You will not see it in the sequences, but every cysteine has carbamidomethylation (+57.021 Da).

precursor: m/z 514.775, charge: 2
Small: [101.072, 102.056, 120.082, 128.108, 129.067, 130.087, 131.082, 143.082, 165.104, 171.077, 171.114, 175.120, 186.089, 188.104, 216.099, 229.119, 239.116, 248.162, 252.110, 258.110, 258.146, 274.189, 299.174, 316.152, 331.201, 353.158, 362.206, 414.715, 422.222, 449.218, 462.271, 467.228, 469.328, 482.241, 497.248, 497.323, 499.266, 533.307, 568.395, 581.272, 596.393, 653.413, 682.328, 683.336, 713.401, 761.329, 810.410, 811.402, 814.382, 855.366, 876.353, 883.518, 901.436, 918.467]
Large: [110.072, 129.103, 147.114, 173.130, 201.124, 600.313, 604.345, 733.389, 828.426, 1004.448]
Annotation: 147.114 y1; 248.162 y2; 362.206 y3; 499.266 y4; 600.313 y5; 713.401 y6; 828.426 y7; 414.715 y7++; 201.124 b2; 316.152 b3; 129.103 y1-H2O; 130.087 y1-NH3; 482.241 y4-NH3; 810.410 y7-H2O; 811.402 y7-NH3; 173.130 a2; 188.104 internal NT-CO; 216.099 internal NT; 229.119 internal ID; 239.116 internal TH; 252.110 internal HN; 353.158 internal THN; 467.228 internal DLTH; 110.072 immonium H
Hits:
  SIDLTHNTK (confidence 99%)
Monoisotopic mass: 1027.5298 Da
Cleavages seen: 7 of 8
From protein: NADH-cytochrome b5 reductase 2 (MCR1, Q59M70)
Location: 61-69
Protein's organism: Candida albicans
Observed mass: 1027.535 Da

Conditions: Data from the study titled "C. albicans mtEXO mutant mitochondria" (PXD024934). The biological source of the sample is Candida albicans. Recorded for this sample: material: isolated mitochondria; extract: FASP trypsin digest. Digestion protease: trypsin. Acquisition: HCD on LTQ Orbitrap Elite.